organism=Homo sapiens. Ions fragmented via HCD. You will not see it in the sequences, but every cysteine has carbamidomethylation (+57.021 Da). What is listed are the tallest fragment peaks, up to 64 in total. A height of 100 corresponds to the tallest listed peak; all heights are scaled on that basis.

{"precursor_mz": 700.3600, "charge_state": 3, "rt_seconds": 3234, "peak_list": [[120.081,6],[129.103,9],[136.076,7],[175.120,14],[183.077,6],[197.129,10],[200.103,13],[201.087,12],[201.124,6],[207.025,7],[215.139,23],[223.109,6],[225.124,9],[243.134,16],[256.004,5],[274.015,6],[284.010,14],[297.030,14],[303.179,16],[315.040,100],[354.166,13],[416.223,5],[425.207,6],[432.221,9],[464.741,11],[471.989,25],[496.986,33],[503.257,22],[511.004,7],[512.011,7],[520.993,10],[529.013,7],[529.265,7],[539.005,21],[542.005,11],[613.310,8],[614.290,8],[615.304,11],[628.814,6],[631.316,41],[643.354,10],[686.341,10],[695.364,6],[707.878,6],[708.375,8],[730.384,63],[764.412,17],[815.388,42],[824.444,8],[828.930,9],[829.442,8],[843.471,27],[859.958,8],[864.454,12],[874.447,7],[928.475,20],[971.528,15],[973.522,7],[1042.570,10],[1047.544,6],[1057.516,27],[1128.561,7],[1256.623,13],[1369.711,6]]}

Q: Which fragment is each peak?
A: 175.120: y1, 183.077: internal EA-H2O, 200.103: internal AQ, 201.087: internal EA, 215.139: internal EL-CO, 225.124: internal EL-H2O, 243.134: internal EL, 303.179: y2, 432.221: y3, 464.741: b8^2+, 503.257: y4, 529.265: b9^2+, 613.310: y5-H2O, 614.290: y5-NH3, 615.304: b5, 628.814: b11^2+, 631.316: y5, 686.341: b6, 730.384: y6, 815.388: b7, 843.471: y7, 928.475: b8, 971.528: y8, 1042.570: y9, 1057.516: b9, 1128.561: b10, 1256.623: b11, 1369.711: b12

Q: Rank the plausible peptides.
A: SRELEAELEAQLVQAEQR (99%)

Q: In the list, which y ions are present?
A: y1, y2, y3, y4, y5, y6, y7, y8 and y9.